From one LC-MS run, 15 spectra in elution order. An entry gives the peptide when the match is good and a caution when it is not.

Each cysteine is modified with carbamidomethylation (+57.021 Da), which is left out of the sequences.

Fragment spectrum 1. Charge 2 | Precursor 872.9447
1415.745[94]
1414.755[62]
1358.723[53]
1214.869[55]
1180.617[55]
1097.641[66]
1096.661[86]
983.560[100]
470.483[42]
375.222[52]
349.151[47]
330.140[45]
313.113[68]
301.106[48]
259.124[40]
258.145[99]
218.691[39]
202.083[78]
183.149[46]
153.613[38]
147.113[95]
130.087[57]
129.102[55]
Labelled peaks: 129.102 y(1)-H2O, 130.087 y(1)-NH3, 147.113 y(1), 202.083 b(2), 258.145 y(2)-H2O, 259.124 y(2)-NH3, 313.113 b(3)-NH3, 330.140 b(3), 375.222 y(3), 983.560 y(8), 1096.661 y(9), 1414.755 y(12)
Likeliest peptide: SNQGTCINQRPIVEK picked at isotope +1, high
Share of listed intensity explained: 59%
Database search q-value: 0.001

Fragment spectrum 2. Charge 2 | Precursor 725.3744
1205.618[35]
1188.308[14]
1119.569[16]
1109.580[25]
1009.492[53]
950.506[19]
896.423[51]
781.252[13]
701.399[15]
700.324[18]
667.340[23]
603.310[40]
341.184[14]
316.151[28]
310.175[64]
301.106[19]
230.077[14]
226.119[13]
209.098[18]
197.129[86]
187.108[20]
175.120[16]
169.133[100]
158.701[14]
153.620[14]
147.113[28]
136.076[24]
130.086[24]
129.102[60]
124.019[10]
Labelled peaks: 129.102 y(1)-H2O, 130.086 y(1)-NH3, 136.076 imm Y, 147.113 y(1), 169.133 VP-CO internal, 197.129 VP internal, 226.119 b(3)-H2O, 230.077 ND internal, 310.175 y(2), 341.184 b(4), 603.310 y(10)++, 667.340 y(5), 1009.492 y(8), 1205.618 y(10)
Likeliest peptide: SGVPVINDNKDYK picked at isotope +1, very high
Share of listed intensity explained: 65%
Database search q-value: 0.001

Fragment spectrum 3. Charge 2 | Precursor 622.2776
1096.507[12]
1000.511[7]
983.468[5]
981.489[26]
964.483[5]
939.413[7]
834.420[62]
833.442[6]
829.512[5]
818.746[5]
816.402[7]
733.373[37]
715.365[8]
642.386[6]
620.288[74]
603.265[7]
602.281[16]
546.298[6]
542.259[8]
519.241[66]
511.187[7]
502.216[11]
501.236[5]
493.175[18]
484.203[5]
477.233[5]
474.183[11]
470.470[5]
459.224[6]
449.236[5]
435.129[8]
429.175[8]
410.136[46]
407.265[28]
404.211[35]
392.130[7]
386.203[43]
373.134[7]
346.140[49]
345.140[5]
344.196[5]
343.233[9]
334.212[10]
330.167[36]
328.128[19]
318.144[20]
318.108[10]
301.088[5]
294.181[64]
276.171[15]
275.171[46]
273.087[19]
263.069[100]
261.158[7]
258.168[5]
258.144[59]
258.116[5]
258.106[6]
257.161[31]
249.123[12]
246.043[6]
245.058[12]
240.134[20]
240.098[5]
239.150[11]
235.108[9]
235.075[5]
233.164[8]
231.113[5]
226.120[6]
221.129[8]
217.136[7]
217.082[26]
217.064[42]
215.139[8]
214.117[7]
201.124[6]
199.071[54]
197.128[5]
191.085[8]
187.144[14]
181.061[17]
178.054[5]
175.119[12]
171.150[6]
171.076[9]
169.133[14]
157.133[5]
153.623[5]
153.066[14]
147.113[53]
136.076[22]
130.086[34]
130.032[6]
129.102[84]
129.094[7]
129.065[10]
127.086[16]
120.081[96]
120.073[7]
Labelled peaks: 120.081 imm F, 129.102 y(1)-H2O, 130.086 y(1)-NH3, 147.113 y(1), 187.144 TL-CO internal, 197.128 TL-H2O internal, 199.071 b(2)-CH4SO, 215.139 TL internal, 217.082 TN[+0.9840] internal, 221.129 FT-CO internal, 231.113 FT-H2O internal, 235.075 a(2), 240.098 EQ-H2O internal, 245.058 b(2)-H2O, 249.123 FT internal, 257.161 y(2)-H2O, 258.106 EQ internal, 258.144 y(2)-NH3, 263.069 b(2), 275.171 y(2), 330.167 LTN[+0.9840] internal, 346.140 b(3)-CH4SO, 373.134 N[+0.9840]EQ internal, 386.203 y(3)-H2O, 392.130 b(3)-H2O, 404.211 y(3), 410.136 b(3), 474.183 TN[+0.9840]EQ internal, 477.233 DFTL internal, 493.175 b(4)-H2O, 502.216 y(4)-NH3, 511.187 b(4), 519.241 y(4), 602.281 y(5)-H2O, 603.265 y(5)-NH3, 620.288 y(5), 715.365 y(6)-H2O, 733.373 y(6), 816.402 y(7)-H2O, 834.420 y(7), 981.489 y(8), 1096.507 y(9)
Likeliest peptide: M[+15.9949]DFTLTN[+0.9840]EQK, very high
Share of listed intensity explained: 67%
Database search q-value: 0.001

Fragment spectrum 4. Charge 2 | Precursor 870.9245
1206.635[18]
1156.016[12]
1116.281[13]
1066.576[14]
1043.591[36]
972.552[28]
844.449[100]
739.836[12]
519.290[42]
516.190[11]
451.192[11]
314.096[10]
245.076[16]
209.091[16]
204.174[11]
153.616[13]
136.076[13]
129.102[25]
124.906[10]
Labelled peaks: 136.076 imm Y, 245.076 b(2), 314.096 b(3)-H2O, 516.190 b(5)-H2O, 519.290 y(5), 844.449 y(8), 972.552 y(9), 1043.591 y(10), 1206.635 y(11)
Likeliest peptide: DESTTYAKPIDSGLSR picked at isotope +1, high
Share of listed intensity explained: 67%
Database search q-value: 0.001

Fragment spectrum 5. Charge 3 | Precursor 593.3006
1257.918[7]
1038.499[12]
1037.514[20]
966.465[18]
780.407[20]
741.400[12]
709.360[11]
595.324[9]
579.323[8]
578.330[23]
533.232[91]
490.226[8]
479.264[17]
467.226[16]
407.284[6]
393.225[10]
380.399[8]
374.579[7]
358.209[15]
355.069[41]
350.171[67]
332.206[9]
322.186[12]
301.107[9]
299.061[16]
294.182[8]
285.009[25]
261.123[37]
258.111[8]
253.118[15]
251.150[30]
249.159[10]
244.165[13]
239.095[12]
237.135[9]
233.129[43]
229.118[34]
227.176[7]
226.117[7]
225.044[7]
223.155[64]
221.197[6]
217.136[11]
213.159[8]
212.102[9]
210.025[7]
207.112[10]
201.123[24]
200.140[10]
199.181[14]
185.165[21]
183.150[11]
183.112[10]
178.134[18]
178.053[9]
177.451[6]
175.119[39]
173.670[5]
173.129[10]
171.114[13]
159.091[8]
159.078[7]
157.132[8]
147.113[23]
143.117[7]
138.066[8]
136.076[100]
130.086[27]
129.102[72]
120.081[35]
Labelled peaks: 136.076 imm Y, 175.119 y(1), 223.155 a(2), 251.150 b(2), 258.111 AAN[+0.9840] internal, 332.206 b(3)-H2O, 467.226 y(3), 479.264 b(4), 578.330 b(5), 595.324 y(4), 709.360 y(5), 741.400 b(6), 780.407 y(6), 966.465 y(8), 1037.514 y(9)
Likeliest peptide: HIVEVYAAN[+0.9840]ANKYER, high
Share of listed intensity explained: 30%

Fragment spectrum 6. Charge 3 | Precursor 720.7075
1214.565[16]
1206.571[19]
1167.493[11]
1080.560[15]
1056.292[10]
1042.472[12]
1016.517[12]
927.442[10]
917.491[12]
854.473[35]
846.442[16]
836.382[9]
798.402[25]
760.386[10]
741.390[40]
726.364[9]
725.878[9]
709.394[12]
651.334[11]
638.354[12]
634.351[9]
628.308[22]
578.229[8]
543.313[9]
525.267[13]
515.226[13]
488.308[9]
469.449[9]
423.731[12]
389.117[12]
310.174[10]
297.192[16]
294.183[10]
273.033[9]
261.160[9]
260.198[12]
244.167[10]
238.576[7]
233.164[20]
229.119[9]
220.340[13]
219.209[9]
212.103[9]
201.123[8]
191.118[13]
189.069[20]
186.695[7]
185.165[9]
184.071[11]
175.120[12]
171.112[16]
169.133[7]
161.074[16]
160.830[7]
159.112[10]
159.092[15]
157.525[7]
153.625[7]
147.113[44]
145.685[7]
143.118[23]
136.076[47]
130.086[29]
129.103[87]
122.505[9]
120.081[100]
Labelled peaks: 129.103 y(1)-H2O, 130.086 y(1)-NH3, 136.076 imm Y, 147.113 y(1), 310.174 y(2), 423.731 y(8)++, 515.226 b(4), 525.267 y(5), 628.308 b(5), 638.354 y(6), 709.394 y(7), 725.878 b(13)++, 741.390 b(6), 846.442 y(8), 854.473 b(7), 917.491 y(9), 1206.571 y(12)
Likeliest peptide: NREDILLVSDSAHALGASYK picked at isotope +1, very high
Share of listed intensity explained: 40%
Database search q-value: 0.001

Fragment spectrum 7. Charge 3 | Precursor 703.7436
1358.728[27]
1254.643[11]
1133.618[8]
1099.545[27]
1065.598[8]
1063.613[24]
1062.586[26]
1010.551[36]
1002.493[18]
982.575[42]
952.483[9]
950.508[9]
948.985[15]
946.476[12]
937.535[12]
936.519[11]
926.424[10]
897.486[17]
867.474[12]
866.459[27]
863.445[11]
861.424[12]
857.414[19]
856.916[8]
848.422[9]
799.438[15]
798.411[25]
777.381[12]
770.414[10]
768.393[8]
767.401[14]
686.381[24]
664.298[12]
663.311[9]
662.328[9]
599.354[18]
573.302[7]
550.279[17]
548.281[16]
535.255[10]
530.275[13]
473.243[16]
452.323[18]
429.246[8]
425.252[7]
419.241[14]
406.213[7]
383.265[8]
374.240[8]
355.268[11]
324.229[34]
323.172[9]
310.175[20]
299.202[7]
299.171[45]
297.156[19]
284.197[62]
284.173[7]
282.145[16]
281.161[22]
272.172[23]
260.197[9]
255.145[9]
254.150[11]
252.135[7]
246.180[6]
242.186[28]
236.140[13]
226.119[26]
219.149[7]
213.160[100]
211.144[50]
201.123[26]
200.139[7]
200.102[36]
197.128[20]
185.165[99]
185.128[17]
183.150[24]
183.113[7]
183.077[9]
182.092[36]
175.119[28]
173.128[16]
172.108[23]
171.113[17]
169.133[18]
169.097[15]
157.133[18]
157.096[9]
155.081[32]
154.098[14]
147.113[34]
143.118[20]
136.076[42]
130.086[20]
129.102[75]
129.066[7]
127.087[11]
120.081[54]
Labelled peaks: 129.102 y(1)-H2O, 130.086 y(1)-NH3, 136.076 imm Y, 147.113 y(1), 172.108 a(2), 182.092 b(2)-H2O, 183.077 b(2)-NH3, 200.102 b(2), 281.161 b(3)-H2O, 282.145 b(3)-NH3, 297.156 PQA internal, 299.171 b(3), 310.175 y(2), 324.229 PLL internal, 355.268 LLK internal, 425.252 KPQA internal, 452.323 PLLK internal, 866.459 y(8), 1062.586 y(10), 1133.618 y(11), 1358.728 y(13)
Likeliest peptide: QAVPLLKPQAPVVGTGIEYK picked at isotope +1, high
Share of listed intensity explained: 28%
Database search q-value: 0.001

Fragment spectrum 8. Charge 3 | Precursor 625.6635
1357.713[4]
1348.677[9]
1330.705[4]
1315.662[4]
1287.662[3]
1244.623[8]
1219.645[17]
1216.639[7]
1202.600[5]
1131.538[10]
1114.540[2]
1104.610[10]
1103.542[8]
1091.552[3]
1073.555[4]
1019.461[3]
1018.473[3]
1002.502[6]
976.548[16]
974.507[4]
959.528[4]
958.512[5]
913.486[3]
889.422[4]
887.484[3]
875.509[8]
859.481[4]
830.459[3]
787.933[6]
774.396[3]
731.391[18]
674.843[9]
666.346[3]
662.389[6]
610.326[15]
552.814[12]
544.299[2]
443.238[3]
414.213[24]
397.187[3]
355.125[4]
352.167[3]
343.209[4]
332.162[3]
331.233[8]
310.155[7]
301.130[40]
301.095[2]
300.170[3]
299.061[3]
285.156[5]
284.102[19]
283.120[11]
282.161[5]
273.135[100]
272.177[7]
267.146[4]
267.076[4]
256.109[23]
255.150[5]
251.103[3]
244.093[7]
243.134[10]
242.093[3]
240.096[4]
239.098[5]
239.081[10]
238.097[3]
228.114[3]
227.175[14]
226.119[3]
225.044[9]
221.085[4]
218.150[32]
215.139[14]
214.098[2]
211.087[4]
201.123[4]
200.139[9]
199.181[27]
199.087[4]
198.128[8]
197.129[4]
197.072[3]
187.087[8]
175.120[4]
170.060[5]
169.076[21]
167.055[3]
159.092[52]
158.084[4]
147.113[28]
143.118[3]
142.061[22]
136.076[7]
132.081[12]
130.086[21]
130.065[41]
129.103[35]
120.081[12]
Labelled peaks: 120.081 imm F, 129.103 y(1)-H2O, 130.086 y(1)-NH3, 147.113 y(1), 159.092 imm W, 199.181 IL-CO internal, 200.139 y(2)-H2O, 201.123 y(2)-NH3, 215.139 LE-CO internal, 218.150 y(2), 227.175 IL internal, 243.134 LE internal, 244.093 N[+0.9840]Q internal, 272.177 WI-CO internal, 273.135 a(2), 283.120 b(2)-H2O, 284.102 b(2)-NH3, 300.170 WI internal, 301.130 b(2), 331.233 y(3), 332.162 PSF internal, 397.187 b(3)-NH3, 414.213 b(3), 443.238 QTGR internal, 544.299 y(10)-NH3++, 552.814 y(10)++, 610.326 y(11)++, 662.389 y(6), 674.843 y(12)++, 731.391 y(13)++, 787.933 y(14)++, 875.509 y(8), 959.528 y(9)-NH3, 976.548 y(9), 1104.610 y(10), 1219.645 y(11), 1348.677 y(12)
Likeliest peptide: NWILEN[+0.9840]QTGRPSFIAK, very high
Share of listed intensity explained: 63%
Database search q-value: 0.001

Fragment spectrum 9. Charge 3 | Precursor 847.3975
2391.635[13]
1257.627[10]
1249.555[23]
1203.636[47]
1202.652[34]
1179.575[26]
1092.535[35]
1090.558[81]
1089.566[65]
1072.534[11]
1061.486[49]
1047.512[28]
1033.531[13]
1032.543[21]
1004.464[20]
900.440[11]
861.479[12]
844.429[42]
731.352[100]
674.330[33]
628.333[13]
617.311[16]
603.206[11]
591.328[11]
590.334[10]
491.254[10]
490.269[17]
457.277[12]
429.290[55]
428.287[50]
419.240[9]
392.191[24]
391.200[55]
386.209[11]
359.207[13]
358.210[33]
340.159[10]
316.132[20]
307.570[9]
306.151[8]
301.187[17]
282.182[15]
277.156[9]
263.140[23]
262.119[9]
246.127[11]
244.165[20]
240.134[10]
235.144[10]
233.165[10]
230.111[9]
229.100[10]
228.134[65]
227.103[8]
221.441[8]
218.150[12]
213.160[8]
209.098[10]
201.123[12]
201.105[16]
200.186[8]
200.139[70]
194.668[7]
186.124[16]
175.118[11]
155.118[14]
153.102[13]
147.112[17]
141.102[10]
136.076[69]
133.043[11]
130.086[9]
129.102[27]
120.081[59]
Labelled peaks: 120.081 imm F, 129.102 y(1)-H2O, 130.086 y(1)-NH3, 133.043 imm C(cam), 147.112 y(1), 228.134 IGG internal, 244.165 y(2), 301.187 y(3), 306.151 b(6)-NH3++, 358.210 y(4), 386.209 b(4), 457.277 y(5), 617.311 y(6), 628.333 b(6), 674.330 y(7), 731.352 y(8), 844.429 y(9), 900.440 b(9), 1004.464 y(10), 1047.512 b(10), 1061.486 y(11), 1249.555 y(13)
Likeliest peptide: AEKGEISANFIEGMGCIGGCVGGPK picked at isotope +2, very high
Share of listed intensity explained: 37%
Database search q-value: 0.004

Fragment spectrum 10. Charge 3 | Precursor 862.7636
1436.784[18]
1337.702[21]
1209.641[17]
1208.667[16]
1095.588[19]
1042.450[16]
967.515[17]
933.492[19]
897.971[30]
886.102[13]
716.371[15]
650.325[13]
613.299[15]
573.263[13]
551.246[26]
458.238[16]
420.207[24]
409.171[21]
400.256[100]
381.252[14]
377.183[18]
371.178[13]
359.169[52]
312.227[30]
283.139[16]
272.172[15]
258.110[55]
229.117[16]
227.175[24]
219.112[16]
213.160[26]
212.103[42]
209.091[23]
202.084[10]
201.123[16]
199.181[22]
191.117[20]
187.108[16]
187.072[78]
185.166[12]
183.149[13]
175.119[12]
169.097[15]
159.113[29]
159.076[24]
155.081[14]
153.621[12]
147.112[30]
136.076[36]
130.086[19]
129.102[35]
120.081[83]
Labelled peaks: 120.081 imm F, 129.102 y(1)-H2O, 130.086 y(1)-NH3, 147.112 y(1), 155.081 PG internal, 159.076 a(2), 159.113 SV-CO internal, 169.097 AP internal, 187.072 b(2), 187.108 SV internal, 191.117 AF-CO internal, 201.123 VT internal, 212.103 PN internal, 219.112 AF internal, 229.117 VE internal, 258.110 b(3), 283.139 APN internal, 359.169 PNF internal, 400.256 y(4), 458.238 PNFV internal, 573.263 b(6)-H2O, 897.971 y(16)++, 933.492 y(17)++, 967.515 y(9), 1095.588 y(10), 1208.667 y(11), 1337.702 y(12), 1436.784 y(13)
Likeliest peptide: GEAFSVEAPNFVELQVTHTEPGVK picked at isotope +1, high
Share of listed intensity explained: 66%
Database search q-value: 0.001

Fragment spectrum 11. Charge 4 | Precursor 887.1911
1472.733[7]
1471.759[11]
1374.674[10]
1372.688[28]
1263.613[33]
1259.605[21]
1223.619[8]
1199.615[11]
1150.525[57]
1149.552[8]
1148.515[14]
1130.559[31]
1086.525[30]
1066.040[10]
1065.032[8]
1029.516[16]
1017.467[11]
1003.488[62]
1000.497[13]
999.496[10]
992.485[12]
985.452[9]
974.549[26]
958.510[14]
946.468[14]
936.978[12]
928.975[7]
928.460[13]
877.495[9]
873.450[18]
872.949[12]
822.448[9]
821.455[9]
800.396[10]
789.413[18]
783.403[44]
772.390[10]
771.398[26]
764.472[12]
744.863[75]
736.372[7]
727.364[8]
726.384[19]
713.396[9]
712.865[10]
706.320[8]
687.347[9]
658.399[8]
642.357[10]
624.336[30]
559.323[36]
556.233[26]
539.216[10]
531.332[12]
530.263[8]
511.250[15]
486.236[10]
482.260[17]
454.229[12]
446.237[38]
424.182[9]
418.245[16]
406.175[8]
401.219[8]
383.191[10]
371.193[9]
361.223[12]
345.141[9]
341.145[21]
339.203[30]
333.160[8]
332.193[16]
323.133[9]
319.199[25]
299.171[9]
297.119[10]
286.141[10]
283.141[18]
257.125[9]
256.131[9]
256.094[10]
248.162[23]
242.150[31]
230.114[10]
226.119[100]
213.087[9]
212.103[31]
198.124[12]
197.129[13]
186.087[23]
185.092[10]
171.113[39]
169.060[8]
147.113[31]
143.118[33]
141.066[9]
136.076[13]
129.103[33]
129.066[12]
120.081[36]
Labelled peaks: 120.081 imm F, 129.103 y(1)-H2O, 136.076 imm Y, 143.118 a(2), 147.113 y(1), 171.113 b(2), 212.103 AGT-H2O internal, 230.114 AGT internal, 242.150 b(3), 257.125 AGQ internal, 283.141 PNA internal, 323.133 EPN-H2O internal, 332.193 y(3), 341.145 EPN internal, 345.141 AGTD internal, 418.245 a(5), 446.237 b(5), 531.332 a(6), 556.233 PNAGTD internal, 559.323 b(6), 642.357 b(7)-H2O, 736.372 y(13)++, 771.398 b(8)-H2O, 772.390 y(22)+++, 789.413 b(8), 821.455 y(7), 872.949 y(16)++, 873.450 y(16)++ isotope, 928.460 y(17)-NH3++, 936.978 y(17)++, 958.510 y(8), 992.485 y(18)-NH3++, 1000.497 b(10), 1029.516 y(19)++, 1065.032 y(20)++, 1130.559 y(10), 1149.552 y(22)-NH3++, 1259.605 y(11), 1263.613 y(25)-H2O++, 1372.688 y(12), 1471.759 y(13)
Likeliest peptide: LGAFGLTEPNAGTDAAGQQTTAVLEGDHYVLNGQK picked at isotope +2, very high
Share of listed intensity explained: 44%
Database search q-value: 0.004

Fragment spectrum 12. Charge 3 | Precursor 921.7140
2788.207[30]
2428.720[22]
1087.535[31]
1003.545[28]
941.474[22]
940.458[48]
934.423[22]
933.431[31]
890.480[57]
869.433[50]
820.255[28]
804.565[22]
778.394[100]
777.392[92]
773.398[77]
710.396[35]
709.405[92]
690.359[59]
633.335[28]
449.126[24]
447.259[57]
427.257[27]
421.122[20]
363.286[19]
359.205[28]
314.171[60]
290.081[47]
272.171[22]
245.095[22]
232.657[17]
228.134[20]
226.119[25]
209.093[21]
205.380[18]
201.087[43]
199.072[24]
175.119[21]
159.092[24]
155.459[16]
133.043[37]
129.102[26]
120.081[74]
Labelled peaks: 120.081 imm F, 133.043 imm C(cam), 175.119 y(1), 201.087 b(2), 228.134 y(4)-NH3++, 272.171 y(2), 314.171 b(3), 359.205 y(3), 421.122 CEM internal, 427.257 b(4), 449.126 CCQ internal, 709.405 y(7)-CH4SO, 773.398 y(7), 869.433 y(8)-CH4SO, 933.431 y(8), 1087.535 y(10)-CH4SO
Likeliest peptide: EAIICCQCGVCEMFACPM[+15.9949]GLSPR picked at isotope +1, moderate; else EAIICCQ[+0.9840]CGVCEMFACPM[+15.9949]GLSPR, very low
The 1 Da shift has two readings: isotope or deamidation.

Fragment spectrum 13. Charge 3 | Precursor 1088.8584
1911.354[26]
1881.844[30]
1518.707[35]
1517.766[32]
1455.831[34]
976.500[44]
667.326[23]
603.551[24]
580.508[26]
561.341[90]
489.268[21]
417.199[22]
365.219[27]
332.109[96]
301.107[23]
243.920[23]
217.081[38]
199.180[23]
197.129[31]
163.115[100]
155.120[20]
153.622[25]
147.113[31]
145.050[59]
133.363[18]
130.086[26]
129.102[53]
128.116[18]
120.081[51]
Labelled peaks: 120.081 imm F, 129.102 y(1)-H2O, 130.086 y(1)-NH3, 147.113 y(1), 217.081 b(2), 332.109 b(3), 365.219 y(3), 561.341 y(5), 667.326 y(12)++
Likeliest peptide: SEDLLEEQNFRPSSIPSPESCEVAPVFAK picked at isotope +2, low

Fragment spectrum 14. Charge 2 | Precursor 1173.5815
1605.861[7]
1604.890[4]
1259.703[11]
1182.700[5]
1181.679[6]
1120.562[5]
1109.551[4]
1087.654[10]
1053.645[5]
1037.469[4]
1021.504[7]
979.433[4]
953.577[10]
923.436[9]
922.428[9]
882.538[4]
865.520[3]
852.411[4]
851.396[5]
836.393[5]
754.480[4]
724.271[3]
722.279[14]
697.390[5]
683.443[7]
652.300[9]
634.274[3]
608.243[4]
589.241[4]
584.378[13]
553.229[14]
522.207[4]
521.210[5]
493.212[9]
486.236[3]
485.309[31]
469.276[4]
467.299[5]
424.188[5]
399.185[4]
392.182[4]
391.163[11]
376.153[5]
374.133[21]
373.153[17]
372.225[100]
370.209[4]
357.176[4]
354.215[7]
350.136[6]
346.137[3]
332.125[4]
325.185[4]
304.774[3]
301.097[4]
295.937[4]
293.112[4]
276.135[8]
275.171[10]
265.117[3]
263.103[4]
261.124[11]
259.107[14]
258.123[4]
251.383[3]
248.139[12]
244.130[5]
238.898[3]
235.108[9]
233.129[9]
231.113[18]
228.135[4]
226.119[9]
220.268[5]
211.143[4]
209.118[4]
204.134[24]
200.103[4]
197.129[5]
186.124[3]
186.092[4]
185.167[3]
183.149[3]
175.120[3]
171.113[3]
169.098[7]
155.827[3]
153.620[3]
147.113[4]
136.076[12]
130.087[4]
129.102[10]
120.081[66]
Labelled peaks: 120.081 imm F, 129.102 y(1)-H2O, 130.087 y(1)-NH3, 136.076 imm Y, 147.113 y(1), 169.098 PA internal, 171.113 VA internal, 183.149 LP-CO internal, 186.124 y(2)-H2O, 200.103 AQ internal, 204.134 y(2), 211.143 LP internal, 226.119 PAG internal, 233.129 PY-CO internal, 235.108 FS internal, 248.139 a(2), 258.123 b(2)-H2O, 259.107 b(2)-NH3, 261.124 PY internal, 263.103 FD internal, 265.117 YE-CO internal, 275.171 y(3), 276.135 b(2), 293.112 YE internal, 332.125 DFS-H2O internal, 350.136 DFS internal, 354.215 y(4)-H2O, 370.209 VAQA internal, 372.225 y(4), 373.153 b(3)-H2O, 374.133 b(3)-NH3, 376.153 DPY internal, 391.163 b(3), 392.182 YEV internal, 424.188 PYY internal, 485.309 y(5), 521.210 b(4)-NH3, 553.229 PYYE internal, 584.378 y(6), 608.243 b(5)-NH3, 652.300 PYYEV internal, 683.443 y(7), 722.279 b(6)-H2O, 754.480 y(8), 865.520 y(9)-NH3, 882.538 y(9), 953.577 y(10), 1181.679 y(12), 1604.890 y(15)
Likeliest peptide: QFDFSDPYYEVAQAVVLPAGK picked at isotope +2, very high
Share of listed intensity explained: 71%
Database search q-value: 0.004

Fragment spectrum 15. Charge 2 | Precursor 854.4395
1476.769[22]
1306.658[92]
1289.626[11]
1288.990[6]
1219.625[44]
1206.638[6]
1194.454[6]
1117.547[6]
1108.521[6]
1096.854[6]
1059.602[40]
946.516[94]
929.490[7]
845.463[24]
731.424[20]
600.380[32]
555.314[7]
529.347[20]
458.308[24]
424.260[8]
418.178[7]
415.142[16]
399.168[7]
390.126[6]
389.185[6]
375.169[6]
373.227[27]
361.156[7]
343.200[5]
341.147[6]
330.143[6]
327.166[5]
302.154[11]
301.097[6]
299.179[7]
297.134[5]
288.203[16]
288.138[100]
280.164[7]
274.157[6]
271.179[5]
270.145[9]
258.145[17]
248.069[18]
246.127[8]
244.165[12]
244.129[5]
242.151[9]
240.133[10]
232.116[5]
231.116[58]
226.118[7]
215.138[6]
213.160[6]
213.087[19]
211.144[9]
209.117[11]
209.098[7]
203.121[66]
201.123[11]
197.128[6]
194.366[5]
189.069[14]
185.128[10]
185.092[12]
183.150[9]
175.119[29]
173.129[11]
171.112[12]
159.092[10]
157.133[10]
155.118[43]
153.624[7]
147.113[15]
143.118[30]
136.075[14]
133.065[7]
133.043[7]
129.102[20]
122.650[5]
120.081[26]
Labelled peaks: 133.043 imm C(cam), 143.118 GI-CO internal, 171.112 GI internal, 173.129 IS-CO internal, 175.119 y(1), 189.069 MG internal, 197.128 IT-H2O internal, 201.123 IS internal, 203.121 a(2), 215.138 IT internal, 231.116 b(2), 240.133 GIS-H2O internal, 242.151 AGI internal, 248.069 SC internal, 258.145 GIS internal, 271.179 y(2)-NH3, 288.138 b(3), 288.203 y(2), 302.154 MGI internal, 361.156 ISC internal, 375.169 CIT internal, 389.185 MGIS internal, 418.178 GISC internal, 458.308 y(4), 529.347 y(5), 600.380 y(6), 731.424 y(7), 845.463 y(8), 929.490 y(9)-NH3, 946.516 y(9), 1059.602 y(10), 1219.625 y(11), 1289.626 y(12)-NH3, 1306.658 y(12), 1476.769 y(14)
Likeliest peptide: VMGISCITNMAAGILR picked at isotope +1, very high
Share of listed intensity explained: 66%
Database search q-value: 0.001

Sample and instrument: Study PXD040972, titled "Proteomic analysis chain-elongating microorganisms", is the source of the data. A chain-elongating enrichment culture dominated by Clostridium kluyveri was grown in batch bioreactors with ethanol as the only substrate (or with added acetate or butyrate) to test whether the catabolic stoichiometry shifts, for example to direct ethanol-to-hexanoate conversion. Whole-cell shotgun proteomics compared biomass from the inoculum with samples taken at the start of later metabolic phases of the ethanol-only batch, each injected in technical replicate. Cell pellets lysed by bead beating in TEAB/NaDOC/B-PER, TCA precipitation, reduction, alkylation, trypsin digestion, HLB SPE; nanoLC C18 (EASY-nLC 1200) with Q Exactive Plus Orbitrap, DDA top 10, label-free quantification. Protease for the digest: trypsin. Fragmentation method: HCD.